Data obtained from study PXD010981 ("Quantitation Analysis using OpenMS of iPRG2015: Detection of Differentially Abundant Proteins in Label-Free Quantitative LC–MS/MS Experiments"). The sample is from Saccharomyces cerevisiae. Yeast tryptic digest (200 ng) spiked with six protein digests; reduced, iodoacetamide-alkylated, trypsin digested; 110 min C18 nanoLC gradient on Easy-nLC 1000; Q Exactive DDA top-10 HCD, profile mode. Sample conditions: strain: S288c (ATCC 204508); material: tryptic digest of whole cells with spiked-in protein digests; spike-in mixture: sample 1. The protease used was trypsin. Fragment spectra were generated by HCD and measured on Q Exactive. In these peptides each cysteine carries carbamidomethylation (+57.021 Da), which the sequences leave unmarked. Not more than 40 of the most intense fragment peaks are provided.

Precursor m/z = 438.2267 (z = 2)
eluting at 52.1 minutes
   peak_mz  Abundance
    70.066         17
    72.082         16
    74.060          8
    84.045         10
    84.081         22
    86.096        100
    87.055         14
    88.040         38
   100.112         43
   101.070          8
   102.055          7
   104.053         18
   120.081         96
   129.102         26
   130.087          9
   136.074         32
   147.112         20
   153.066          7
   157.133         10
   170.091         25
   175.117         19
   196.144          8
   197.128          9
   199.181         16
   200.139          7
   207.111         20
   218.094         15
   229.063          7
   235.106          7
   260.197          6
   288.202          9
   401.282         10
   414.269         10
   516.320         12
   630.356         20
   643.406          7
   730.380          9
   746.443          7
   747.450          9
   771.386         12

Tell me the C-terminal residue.
Arginine, i.e. R.

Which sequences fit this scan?
NMNDLLR, 0.90

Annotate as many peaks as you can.
86.096 -> imm L/I, 87.055 -> a1, 88.040 -> imm D, 104.053 -> imm M, 175.117 -> y1, 218.094 -> a2, 229.063 -> b2-NH3, 288.202 -> y2, 401.282 -> y3, 516.320 -> y4, 630.356 -> y5

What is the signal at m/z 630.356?
m/z 630.356 is labelled y5, which refers to the last 5 residues (NDLLR), charge 1+.